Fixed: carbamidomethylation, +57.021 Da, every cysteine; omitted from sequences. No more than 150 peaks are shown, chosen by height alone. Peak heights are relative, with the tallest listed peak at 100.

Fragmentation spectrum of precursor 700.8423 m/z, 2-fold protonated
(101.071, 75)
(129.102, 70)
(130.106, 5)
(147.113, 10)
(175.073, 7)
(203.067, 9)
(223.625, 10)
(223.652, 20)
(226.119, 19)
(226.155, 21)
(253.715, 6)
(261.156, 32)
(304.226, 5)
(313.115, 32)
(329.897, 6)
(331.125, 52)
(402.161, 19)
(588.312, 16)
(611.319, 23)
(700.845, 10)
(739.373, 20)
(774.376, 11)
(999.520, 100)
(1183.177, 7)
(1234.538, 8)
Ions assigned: y1+ +K at 147.113 | y2+ +N at 261.156 | y5+ +AQQ at 588.312 | y7+ +AD at 774.376 | y9+ +PK at 999.520 | b2+ +DS at 203.067 | b3+ +Q at 331.125 | b4+ +A at 402.161 | y1-H2O+ at 129.102 | b3-H2O+ at 313.115 | a2+ at 175.073 | prec++ at 700.845 | internal PK at 226.155 | internal PKADAQ at 611.319 | Q immonium at 101.071 | y1-H2O+ 13C at 130.106
Best match: DSQAPKADAQQNK (prob. 0.99)
Modified residues: none | Formula: C56H93N19O23 | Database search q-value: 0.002 | Taxon: Staphylococcus aureus | Precursor neutral mass: 1399.670 Da | Termini: one end was not made by the enzyme | Order not shown by the fragments: D1-S2, P5-K6, A7-D8, A9-Q11

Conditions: The material is from Saccharomyces cerevisiae. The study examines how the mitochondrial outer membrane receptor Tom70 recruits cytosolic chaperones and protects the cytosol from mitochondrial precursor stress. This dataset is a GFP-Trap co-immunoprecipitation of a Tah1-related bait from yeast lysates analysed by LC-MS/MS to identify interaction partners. Experimental condition: material: cell lysate; extract: GFP-Trap immunoprecipitate. Proteins were cut into peptides with trypsin. MS/MS acquired on Q Exactive HF. Multiply charged fragments may be listed at their singly charged m/z, since the data were charge-deconvoluted.